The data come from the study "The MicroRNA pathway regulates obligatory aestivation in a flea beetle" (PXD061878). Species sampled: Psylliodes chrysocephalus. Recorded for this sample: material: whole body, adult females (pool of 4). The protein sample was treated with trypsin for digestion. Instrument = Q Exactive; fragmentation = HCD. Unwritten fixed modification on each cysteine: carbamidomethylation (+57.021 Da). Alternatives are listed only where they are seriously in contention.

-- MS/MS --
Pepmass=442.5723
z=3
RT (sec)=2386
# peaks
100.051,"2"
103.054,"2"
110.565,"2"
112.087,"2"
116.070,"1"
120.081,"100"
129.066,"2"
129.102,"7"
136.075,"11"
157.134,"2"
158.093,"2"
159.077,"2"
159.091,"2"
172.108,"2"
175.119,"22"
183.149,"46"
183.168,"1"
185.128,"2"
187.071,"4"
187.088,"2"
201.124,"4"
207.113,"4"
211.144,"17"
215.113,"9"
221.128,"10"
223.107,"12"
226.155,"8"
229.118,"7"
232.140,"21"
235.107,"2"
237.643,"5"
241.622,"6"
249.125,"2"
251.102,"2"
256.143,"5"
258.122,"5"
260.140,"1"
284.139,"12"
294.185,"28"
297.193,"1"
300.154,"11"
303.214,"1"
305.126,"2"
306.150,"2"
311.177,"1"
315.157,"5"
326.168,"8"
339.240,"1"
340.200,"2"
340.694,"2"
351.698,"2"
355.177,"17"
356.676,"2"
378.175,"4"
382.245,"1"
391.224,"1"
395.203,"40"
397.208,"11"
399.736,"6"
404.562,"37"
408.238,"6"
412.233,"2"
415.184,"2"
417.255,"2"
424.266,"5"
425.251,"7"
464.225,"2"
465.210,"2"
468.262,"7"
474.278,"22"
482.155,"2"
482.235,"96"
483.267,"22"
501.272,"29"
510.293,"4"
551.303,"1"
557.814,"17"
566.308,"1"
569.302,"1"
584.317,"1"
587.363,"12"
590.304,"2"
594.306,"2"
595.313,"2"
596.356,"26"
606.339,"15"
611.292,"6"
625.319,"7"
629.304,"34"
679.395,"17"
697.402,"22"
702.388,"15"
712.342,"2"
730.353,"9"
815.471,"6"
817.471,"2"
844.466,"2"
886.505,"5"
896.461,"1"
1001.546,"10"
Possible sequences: {"KPWALTFSYGR": "very high"}
Modified residues: none
Precursor mass error: +1.7 ppm
Backbone bonds with an ion: 9 of 10
From protein: Fructose-bisphosphate aldolase (PSYICH_LOCUS3347, A0A9P0G9X2)
Protein positions: 294-304
Protein's organism: Psylliodes chrysocephalus
Measured neutral mass: 1324.695 Da
Residues the ladder does not order: K1-P2
Ions assigned: imm(F) (120.081), y4 (482.235), y3 (395.203), y5 (629.304), b5 (596.356), y1 (175.119), b4 (483.267), b6 (697.402), y2 (232.140), b6-H2O (679.395), internal PWA (355.177), internal SY-CO (223.107), internal PW (284.139), imm(Y) (136.075), internal TF-CO (221.128), y6 (730.353), y2-NH3 (215.113), b2 (226.155), internal PWAL (468.262), y5-H2O (611.292), y4²⁺ (241.622), internal PW-CO (256.143), internal WA (258.122), y5²⁺ (315.157), internal FS-CO (207.113), y3-NH3 (378.175), internal TF (249.125), y4-H2O (464.225), internal FS (235.107), y1-NH3 (158.093), b7 (844.466), imm(W) (159.091), y6-H2O²⁺ (356.676), internal AL-CO (157.134), b6-H2O²⁺ (340.200), imm(R-NH3) (112.087), y4-NH3 (465.210), internal AL (185.128), y6-H2O (712.342), y10-H2O²⁺ (590.304), b6-NH3²⁺ (340.694), y5-H2O²⁺ (306.150), internal SY (251.102), b3 (412.233), y8-H2O (896.461)
Probably mixed in: LPIDALDLGNKR [z=3] - b2 (211.144), y2 (303.214), y3 (417.255), y4 (474.278), b5 (510.293), y5 (587.363), y6 (702.388), y7 (815.471), y8 (886.505)